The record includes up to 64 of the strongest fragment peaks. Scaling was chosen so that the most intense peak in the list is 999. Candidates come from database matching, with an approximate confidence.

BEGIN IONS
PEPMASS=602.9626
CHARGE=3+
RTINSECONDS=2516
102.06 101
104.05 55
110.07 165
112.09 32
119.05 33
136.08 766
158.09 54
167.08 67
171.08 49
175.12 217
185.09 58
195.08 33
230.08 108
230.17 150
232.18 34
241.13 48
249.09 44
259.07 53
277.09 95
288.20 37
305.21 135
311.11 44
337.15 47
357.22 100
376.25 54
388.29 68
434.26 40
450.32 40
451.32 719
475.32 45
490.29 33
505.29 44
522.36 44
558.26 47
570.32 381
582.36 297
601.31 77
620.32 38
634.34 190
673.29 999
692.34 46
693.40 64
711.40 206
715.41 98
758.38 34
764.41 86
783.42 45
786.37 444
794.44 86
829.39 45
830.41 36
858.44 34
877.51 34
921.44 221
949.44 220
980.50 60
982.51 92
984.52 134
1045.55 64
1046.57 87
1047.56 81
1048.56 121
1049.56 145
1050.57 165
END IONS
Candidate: TREGNDLYM(+15.99)EMK(+304.21) (firm)
Mods: oxidation on M9 and a TMTpro tag on K12; Error: +2.6 ppm; Intensity explained: 58%; Bond coverage: 7 of 11; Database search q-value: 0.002; Species: Arabidopsis thaliana; Neutral mass: 1805.866 Da
Matched peaks: 102.06: imm(E), 104.05: imm(M), 112.09: imm(R-NH3), 136.08: imm(Y), 241.13: b(2)-NH3+, 249.09: int. M(+15.99)E-CO, 259.07: int. M(+15.99)E-H2O, 277.09: int. M(+15.99)E, 305.21: tag ion, 311.11: int. YM(+15.99), 337.15: b(6)++, 451.32: y(1)+, 558.26: b(5)+, 582.36: y(2)+, 673.29: b(6)+, 693.40: y(3)-H2O+, 711.40: y(3)+, 758.38: a(7)+, 786.37: b(7)+, 794.44: y(4)-CH4SO+, 858.44: y(4)+, 921.44: a(8)+, 949.44: b(8)+

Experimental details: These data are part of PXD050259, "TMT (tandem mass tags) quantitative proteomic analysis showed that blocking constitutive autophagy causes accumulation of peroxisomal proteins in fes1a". The sample was prepared from Arabidopsis thaliana. Sample conditions: material: seedlings; medium: MS solid medium. The enzyme used for digestion was trypsin. Setup: Q Exactive HF, HCD.